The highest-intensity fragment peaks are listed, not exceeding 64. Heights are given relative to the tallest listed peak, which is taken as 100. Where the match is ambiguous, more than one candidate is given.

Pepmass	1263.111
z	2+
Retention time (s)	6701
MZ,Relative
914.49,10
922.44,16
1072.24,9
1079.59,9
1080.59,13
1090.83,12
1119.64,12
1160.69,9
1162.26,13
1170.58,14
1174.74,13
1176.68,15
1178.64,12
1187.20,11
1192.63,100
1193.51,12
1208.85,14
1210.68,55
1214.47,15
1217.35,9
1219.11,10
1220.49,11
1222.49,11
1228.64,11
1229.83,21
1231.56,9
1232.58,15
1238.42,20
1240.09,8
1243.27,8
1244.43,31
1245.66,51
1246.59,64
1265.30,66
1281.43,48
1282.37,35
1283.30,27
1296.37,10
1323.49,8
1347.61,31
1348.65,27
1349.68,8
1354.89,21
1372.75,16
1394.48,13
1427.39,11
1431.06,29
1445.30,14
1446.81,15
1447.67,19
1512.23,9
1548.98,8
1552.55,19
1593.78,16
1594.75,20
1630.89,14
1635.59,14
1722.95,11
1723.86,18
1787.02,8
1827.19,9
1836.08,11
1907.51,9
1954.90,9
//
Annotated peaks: {"y12": 1446.81, "y13 +F": 1593.78, "y14 +E": 1722.95, "y15 +L": 1836.08, "b9": 1079.59, "b10 +I": 1192.63, "b8-H2O": 914.49, "b10-H2O": 1174.74, "b10 isotope": 1193.51}
Candidate: FTLEQALEFIQDDELC(+57.02)EVTPK
Assignment confidence: probable
Chemical formula: C112H173N25O39S
Theoretical neutral mass: 2524.2043 Da
Explained intensity: 16%

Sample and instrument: Digested with trypsin. Instrument: LTQ Orbitrap Velos, CID. Fragment m/z values are accurate only to about 0.5.